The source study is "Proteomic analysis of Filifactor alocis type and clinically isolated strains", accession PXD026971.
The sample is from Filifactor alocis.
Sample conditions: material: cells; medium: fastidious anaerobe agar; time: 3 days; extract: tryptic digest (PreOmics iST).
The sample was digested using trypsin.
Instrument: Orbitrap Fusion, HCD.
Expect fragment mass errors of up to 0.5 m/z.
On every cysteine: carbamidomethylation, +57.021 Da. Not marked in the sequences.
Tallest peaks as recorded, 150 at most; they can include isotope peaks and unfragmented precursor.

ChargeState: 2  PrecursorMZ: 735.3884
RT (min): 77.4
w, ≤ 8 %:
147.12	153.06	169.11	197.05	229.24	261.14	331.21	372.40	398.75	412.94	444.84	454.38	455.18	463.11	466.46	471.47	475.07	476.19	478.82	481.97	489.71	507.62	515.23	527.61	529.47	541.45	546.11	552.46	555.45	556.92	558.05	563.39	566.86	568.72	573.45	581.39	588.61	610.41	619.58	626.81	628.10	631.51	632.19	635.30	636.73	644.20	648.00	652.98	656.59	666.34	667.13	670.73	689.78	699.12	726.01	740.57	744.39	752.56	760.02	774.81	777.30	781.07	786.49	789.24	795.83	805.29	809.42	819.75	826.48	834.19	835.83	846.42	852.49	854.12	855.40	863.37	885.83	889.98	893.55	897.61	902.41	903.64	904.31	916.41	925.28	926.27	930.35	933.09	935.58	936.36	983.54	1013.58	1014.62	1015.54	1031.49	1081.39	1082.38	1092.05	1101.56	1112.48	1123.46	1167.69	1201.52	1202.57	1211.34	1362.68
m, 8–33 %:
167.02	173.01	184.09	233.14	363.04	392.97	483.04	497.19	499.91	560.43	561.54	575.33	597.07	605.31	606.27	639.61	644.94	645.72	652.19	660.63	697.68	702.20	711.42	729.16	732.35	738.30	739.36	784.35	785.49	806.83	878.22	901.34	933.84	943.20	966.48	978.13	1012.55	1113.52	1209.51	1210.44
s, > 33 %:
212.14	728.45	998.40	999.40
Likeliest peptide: FLPNPYYVESLK
Confidence: confident, 99%
Other possibilities: none in contention
Precursor mass error: +1.4 ppm | Share of listed intensity explained: 25% | Bonds covered: 8 of 11 | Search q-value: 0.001 | Protein's organism: Filifactor alocis | Measured neutral mass: 1468.762 Da
Marked peaks: 147.12: y1, 575.33: y5, 738.30: y6, 901.34: y7, 998.40: y8, 499.91: y8++, 1112.48: y9, 1209.51: y10, 605.31: y10++, 261.14: b2, 732.35: b6, 1123.46: b9, 455.18: b4-NH3, 878.22: b7-NH3, 233.14: a2, 902.41: y7 isotope, 999.40: y8 isotope